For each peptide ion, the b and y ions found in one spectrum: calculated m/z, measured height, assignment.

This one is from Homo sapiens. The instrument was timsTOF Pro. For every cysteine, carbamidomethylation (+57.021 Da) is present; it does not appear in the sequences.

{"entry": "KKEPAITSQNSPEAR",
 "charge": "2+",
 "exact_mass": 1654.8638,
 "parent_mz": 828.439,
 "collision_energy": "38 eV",
 "peakList": {"257.197": [999, "b2"], "386.240": [388, "b3"], "559.283": [194, "y5"], "667.414": [611, "b6"], "768.461": [552, "b7"], "801.385": [179, "y7"], "855.493": [537, "b8"], "888.417": [477, "y8"], "983.552": [790, "b9"], "989.465": [179, "y9"], "1102.549": [462, "y10"], "1270.639": [686, "y12"], "1399.681": [611, "y13"]}}

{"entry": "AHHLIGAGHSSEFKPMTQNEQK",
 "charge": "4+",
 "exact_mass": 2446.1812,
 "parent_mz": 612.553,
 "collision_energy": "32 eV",
 "peakList": {"209.103": [387, "b2"], "275.171": [527, "y2"], "346.162": [960, "b3"], "404.214": [279, "y3"], "447.738": [333, "b9 2+"], "459.246": [441, "b4"], "488.232": [410, "y8 2+"], "491.254": [596, "b10 2+"], "518.257": [465, "y4"], "534.770": [209, "b11 2+"], "552.279": [225, "y9 2+"], "572.330": [93, "b5"], "599.292": [488, "b12 2+"], "625.814": [527, "y10 2+"], "629.352": [395, "b6"], "646.315": [410, "y5"], "690.335": [271, "y11 2+"], "700.389": [457, "b7"], "733.851": [333, "y12 2+"], "736.873": [302, "b14 2+"], "747.363": [999, "y6"], "757.410": [573, "b8"], "777.367": [658, "y13 2+"], "845.896": [77, "y14 2+"], "874.407": [565, "y15 2+"], "878.404": [503, "y7"], "894.469": [294, "b9"], "901.444": [248, "b17 2+"], "909.926": [194, "y16 2+"], "938.436": [612, "y17 2+"], "965.473": [194, "b18 2+"], "975.456": [503, "y8"], "994.978": [93, "y18 2+"], "1022.495": [93, "b19 2+"], "1103.551": [186, "y9"]}}

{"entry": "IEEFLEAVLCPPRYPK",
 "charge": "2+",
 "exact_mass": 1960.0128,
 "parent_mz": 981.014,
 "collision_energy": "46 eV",
 "peakList": {"243.134": [999, "b2"], "372.177": [380, "b3"], "519.245": [559, "b4"], "632.329": [725, "b5"], "660.383": [452, "y5"], "757.436": [619, "y6"], "761.372": [297, "b6"], "832.409": [274, "b7"], "917.466": [476, "y7"], "931.477": [309, "b8"], "1030.550": [143, "y8"], "1044.561": [250, "b9"], "1200.656": [452, "y10"], "1329.698": [119, "y11"]}}

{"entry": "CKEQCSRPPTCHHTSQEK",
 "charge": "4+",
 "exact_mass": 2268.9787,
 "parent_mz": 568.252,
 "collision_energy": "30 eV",
 "peakList": {"276.155": [329, "y2"], "289.133": [513, "b2"], "418.175": [868, "b3"], "475.203": [631, "b7 2+"], "491.246": [539, "y4"], "523.729": [315, "b8 2+"], "592.294": [789, "y5"], "661.301": [355, "y11 2+"], "729.353": [486, "y6"], "771.324": [500, "b12 2+"], "782.868": [999, "y13 2+"], "862.883": [618, "y14 2+"], "926.912": [131, "y15 2+"], "991.434": [552, "y16 2+"]}}

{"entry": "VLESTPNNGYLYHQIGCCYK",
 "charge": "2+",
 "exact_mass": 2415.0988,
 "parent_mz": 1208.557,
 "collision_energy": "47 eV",
 "peakList": {"310.176": [226, "y2"], "530.282": [754, "b5"], "630.237": [679, "y4"], "687.259": [754, "y5"], "800.343": [207, "y6"], "912.442": [377, "b9"], "928.402": [245, "y7"], "1065.460": [207, "y8"], "1075.505": [999, "b10"]}}

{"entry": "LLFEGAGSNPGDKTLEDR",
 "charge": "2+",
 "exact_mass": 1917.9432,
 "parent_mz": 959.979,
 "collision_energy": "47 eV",
 "peakList": {"227.175": [567, "b2"], "290.146": [557, "y2"], "374.244": [720, "b3"], "419.188": [298, "y3"], "503.286": [384, "b4"], "532.273": [461, "y4"], "631.345": [106, "b6"], "633.320": [307, "y5"], "688.366": [106, "b7"], "761.415": [999, "y6"], "775.398": [471, "b8"], "876.442": [327, "y7"], "889.441": [221, "b9"], "933.464": [432, "y8"], "986.494": [336, "b10"], "1030.516": [423, "y9"], "1043.516": [279, "b11"], "1144.559": [298, "y10"], "1288.613": [355, "y12"], "1359.650": [279, "y13"], "1416.671": [432, "y14"], "1545.714": [451, "y15"]}}

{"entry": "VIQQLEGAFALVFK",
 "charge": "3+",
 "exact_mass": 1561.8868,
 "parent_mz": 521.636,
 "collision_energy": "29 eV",
 "peakList": {"294.181": [437, "y2"], "341.218": [968, "b3"], "393.250": [983, "y3"], "469.277": [999, "b4"], "506.334": [328, "y4"], "577.371": [937, "y5"], "582.361": [734, "b5"], "724.439": [796, "y6"], "768.425": [656, "b7"], "795.476": [390, "y7"], "839.462": [359, "b8"], "852.498": [827, "y8"], "981.540": [172, "y9"], "986.531": [453, "b9"], "1222.683": [156, "y11"]}}

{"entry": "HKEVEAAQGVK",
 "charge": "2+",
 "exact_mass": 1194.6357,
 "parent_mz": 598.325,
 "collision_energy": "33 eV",
 "peakList": {"246.181": [396, "y2"], "266.161": [234, "b2"], "303.203": [549, "y3"], "395.204": [765, "b3"], "431.261": [225, "y4"], "494.272": [999, "b4"], "502.298": [684, "y5"], "573.336": [999, "y6"], "623.315": [108, "b5"], "694.352": [378, "b6"], "702.378": [315, "y7"], "765.389": [99, "b7"], "801.446": [279, "y8"], "893.448": [216, "b8"], "930.489": [468, "y9"], "950.469": [621, "b9"], "1049.537": [180, "b10"], "1058.584": [342, "y10"]}}

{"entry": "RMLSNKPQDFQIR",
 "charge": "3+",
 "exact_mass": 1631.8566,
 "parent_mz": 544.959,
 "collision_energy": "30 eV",
 "peakList": {"288.149": [348, "b2"], "288.203": [575, "y2"], "401.233": [840, "b3"], "403.711": [280, "y6 2+"], "416.262": [325, "y3"], "452.238": [802, "y7 2+"], "478.261": [189, "b8 2+"], "488.265": [220, "b4"], "516.285": [386, "y8 2+"], "535.774": [575, "b9 2+"], "563.330": [462, "y4"], "602.308": [999, "b5"], "673.338": [91, "b11 2+"], "673.365": [212, "y11 2+"], "678.357": [431, "y5"], "730.403": [182, "b6"], "738.885": [174, "y12 2+"], "806.416": [726, "y6"], "903.468": [659, "y7"], "1031.563": [151, "y8"]}}

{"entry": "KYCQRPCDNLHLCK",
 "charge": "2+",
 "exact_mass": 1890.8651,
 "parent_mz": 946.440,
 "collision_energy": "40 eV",
 "peakList": {"307.143": [324, "y2"], "420.228": [999, "y3"], "557.286": [851, "y4"], "736.356": [283, "b5"], "784.413": [149, "y6"], "1059.471": [486, "y8"], "1108.466": [405, "b8"]}}

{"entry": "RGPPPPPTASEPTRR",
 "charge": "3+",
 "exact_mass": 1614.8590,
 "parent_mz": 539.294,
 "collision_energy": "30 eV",
 "peakList": {"253.148": [999, "b5 2+"], "265.164": [861, "y4 2+"], "301.674": [627, "b6 2+"], "311.183": [457, "b3"], "373.201": [638, "y6 2+"], "408.235": [606, "b4"], "505.288": [606, "b5"], "529.320": [765, "y4"], "556.296": [287, "y10 2+"], "604.823": [361, "y11 2+"], "653.349": [372, "y12 2+"], "658.363": [106, "y5"], "699.394": [478, "b7"], "730.386": [425, "y14 2+"], "745.395": [839, "y6"], "800.441": [839, "b8"], "816.432": [234, "y7"], "917.480": [595, "y8"], "958.510": [500, "b10"], "1014.533": [106, "y9"], "1111.585": [106, "y10"], "1305.691": [446, "y12"]}}

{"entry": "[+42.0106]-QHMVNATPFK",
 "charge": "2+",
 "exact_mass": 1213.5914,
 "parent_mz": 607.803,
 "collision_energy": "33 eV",
 "peakList": {"439.176": [999, "b3"], "538.244": [552, "b4"], "677.362": [458, "y6"], "723.324": [273, "b6"], "776.430": [273, "y7"], "824.372": [116, "b7"], "1068.493": [242, "b9"]}}